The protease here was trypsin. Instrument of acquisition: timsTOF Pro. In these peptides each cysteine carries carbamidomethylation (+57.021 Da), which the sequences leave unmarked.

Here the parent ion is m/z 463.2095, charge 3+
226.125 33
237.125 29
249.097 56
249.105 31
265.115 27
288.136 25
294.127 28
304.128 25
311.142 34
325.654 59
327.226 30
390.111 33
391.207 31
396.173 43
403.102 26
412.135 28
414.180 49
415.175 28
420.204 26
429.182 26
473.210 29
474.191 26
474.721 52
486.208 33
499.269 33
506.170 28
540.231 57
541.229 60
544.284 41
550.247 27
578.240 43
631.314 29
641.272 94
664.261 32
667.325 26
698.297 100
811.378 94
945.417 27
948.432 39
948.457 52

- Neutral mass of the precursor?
  That works out to 1386.607 Da: (m/z − 1.00728) × 3.

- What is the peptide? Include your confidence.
  YFEHIGTYDDK, very high

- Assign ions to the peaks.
  b2 at 311.142, y8^2 at 474.721, y4 at 540.231, y5 at 641.272, y6 at 698.297, y7 at 811.378, y8 at 948.432

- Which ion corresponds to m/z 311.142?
  m/z 311.142 represents b2, namely the first 2 residues (YF), charge 1+.

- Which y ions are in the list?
  y4, y5, y6, y7 and y8.

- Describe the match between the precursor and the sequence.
  The error is -1.8 ppm relative to the theoretical m/z of 463.2103.